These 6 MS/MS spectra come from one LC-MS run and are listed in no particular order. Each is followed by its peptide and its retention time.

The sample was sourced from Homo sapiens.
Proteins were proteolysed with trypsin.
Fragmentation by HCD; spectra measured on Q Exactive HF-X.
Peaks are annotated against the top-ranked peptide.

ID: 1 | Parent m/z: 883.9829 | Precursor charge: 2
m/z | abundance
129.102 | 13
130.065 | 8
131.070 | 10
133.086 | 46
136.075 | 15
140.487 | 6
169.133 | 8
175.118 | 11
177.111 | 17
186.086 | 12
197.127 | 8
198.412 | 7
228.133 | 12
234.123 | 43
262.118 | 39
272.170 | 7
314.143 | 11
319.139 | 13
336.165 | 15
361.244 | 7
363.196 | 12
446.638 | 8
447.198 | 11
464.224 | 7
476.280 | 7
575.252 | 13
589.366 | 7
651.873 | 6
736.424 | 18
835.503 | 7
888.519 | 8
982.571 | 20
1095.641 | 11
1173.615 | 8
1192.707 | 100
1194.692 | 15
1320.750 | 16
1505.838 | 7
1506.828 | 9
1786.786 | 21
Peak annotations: 175.118 y1 +R, 363.196 y3 +ST, 476.280 y4 +L, 589.366 y5 +L, 736.424 y6 +F, 835.503 y7 +V, 982.571 y8 +F, 1095.641 y9 +I, 1192.707 y10 +P, 1320.750 y11 +Q, 1505.838 y13 +GQ, 262.118 b2 +NF, 319.139 b3 +G, 447.198 b4 +Q, 575.252 b5 +Q, 651.873 y11-18(2+), 234.123 a2, 186.086 int(GQ), 314.143 int(GQQ)
First choice: NFGQQPIFVFLLSTR
Estimated probability: 99%
Next best: none
Recorded at 100.9 min

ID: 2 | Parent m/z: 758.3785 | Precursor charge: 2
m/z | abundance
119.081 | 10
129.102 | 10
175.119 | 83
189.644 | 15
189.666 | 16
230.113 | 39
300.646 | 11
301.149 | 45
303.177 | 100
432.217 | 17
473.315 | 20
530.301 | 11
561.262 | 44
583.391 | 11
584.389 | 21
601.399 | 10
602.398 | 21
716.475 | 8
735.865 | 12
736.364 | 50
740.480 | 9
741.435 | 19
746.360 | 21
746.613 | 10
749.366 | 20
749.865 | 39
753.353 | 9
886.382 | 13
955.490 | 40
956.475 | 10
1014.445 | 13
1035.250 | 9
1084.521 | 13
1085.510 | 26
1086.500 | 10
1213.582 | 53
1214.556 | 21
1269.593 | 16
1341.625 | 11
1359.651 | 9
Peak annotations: 175.119 y1 +R, 303.177 y2 +Q, 432.217 y3 +E, 561.262 y4 +E, 230.113 b2 +TQ, 301.149 b3 +A, 955.490 b9, 1084.521 b10 +E, 1213.582 b11 +E, 1341.625 b12 +Q, 1014.445 y8-17, 1085.510 y9-17, 749.366 p-18(2+), 749.865 p-17(2+)
First choice: TQALAQARDEEQR
Estimated probability: 99%
Next best: none
Recorded at 21.8 min

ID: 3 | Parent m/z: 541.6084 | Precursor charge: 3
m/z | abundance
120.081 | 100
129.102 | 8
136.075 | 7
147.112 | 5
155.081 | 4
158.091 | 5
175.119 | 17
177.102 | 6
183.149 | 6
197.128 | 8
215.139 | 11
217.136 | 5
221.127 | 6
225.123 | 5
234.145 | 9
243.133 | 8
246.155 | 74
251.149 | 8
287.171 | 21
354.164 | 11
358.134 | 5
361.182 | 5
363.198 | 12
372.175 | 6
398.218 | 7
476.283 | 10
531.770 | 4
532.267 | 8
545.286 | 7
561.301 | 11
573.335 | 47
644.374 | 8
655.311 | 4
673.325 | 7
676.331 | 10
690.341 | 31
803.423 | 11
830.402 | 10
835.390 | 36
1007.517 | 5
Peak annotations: 147.112 y1 +K, 234.145 y2 +S, 561.301 y5 +NNV, 690.341 y6 +E, 803.423 y7 +I, 1007.517 y9 +GF, 243.133 b2 +EL, 372.175 b3 +E, 673.325 b6 +MIG, 129.102 y1-18, 225.123 b2-18, 354.164 b3-18, 655.311 b6-18, 215.139 a2, 358.134 int(ENN), 120.081 Imm-F
First choice: ELEMIGFIENNVSK
Estimated probability: 99%
Next best: none
Recorded at 82.9 min

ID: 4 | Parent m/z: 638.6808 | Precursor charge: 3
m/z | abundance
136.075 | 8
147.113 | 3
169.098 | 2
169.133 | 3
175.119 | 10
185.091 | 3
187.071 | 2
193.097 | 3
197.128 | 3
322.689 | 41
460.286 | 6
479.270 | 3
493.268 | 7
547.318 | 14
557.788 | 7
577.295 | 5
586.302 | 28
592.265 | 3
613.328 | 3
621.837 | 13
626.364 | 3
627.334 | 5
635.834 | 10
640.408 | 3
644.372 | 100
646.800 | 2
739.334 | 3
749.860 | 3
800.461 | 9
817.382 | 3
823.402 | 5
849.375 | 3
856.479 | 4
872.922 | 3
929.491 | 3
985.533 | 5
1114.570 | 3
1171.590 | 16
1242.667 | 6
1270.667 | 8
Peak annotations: 175.119 y1 +R, 460.286 y4 +TAI, 547.318 y5 +S, 644.372 y6 +P, 322.689 y6(2+), 800.461 y8 +GV, 929.491 y9 +E, 640.408 b5, 856.479 b7 +SE, 985.533 b8 +E, 493.268 b8(2+), 1114.570 b9 +E, 557.788 b9(2+), 1171.590 b10 +G, 586.302 b10(2+), 1270.667 b11 +V, 635.834 b11(2+), 626.364 y6-18, 577.295 b10-18(2+), 1242.667 a11, 169.133 int(VP-28), 185.091 int(PS), 187.071 int(EG), 197.128 int(VP)
First choice: KIRLESEEEGVPSTAIR
Estimated probability: 99%
Next best: none
Recorded at 38.6 min

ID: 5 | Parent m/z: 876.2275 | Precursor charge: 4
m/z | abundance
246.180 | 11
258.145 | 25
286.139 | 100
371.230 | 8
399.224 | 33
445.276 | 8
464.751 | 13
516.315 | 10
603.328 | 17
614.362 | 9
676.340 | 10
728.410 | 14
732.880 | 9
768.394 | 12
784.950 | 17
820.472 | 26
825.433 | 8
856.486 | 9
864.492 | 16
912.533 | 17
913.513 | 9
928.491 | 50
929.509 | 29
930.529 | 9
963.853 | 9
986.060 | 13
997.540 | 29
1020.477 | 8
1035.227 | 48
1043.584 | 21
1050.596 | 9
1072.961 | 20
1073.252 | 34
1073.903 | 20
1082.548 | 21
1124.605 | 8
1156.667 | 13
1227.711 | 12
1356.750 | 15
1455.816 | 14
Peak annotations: 246.180 y2 +VK, 445.276 y4 +AQ, 516.315 y5 +A, 1043.584 y10, 1156.667 y11 +L, 1227.711 y12 +A, 614.362 y12(2+), 1356.750 y13 +E, 1455.816 y14 +V, 728.410 y14(2+), 784.950 y15(2+) +I, 820.472 y16(2+) +A, 912.533 y18(2+) +AL, 986.060 y19(2+) +F, 1050.596 y20(2+) +E, 963.853 y28(3+), 997.540 y29(3+) +T, 1035.227 y30(3+) +L, 286.139 b3 +DGL, 399.224 b4 +I, 856.486 b8, 913.513 b9 +G, 258.145 a3, 371.230 a4
First choice: DGLILTSRGPGTSFEFALAIVEALNGKEVAAQVK
Estimated probability: 99%
Next best: none
Recorded at 105.4 min

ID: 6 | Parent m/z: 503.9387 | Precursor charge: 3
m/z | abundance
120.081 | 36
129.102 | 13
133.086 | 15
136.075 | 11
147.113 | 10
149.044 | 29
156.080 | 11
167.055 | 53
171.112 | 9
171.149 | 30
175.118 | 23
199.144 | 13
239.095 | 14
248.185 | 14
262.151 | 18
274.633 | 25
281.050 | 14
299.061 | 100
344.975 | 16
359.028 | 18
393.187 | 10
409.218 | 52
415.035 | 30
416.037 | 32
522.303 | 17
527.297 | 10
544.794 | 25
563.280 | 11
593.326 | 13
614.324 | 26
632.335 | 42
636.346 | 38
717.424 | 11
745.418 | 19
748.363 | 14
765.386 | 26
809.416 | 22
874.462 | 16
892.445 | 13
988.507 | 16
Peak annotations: 175.118 y1 +R, 262.151 y2 +S, 409.218 y3 +F, 522.303 y4 +I, 636.346 y5 +N, 765.386 y6 +E, 632.335 b6, 745.418 b7 +L, 874.462 b8 +E, 988.507 b9 +N, 748.363 y6-17, 527.297 b5-18, 614.324 b6-18, 717.424 a7, 120.081 Imm-F
First choice: RSLTSSLENIFSR
Estimated probability: 99%
Next best: none
Recorded at 62.7 min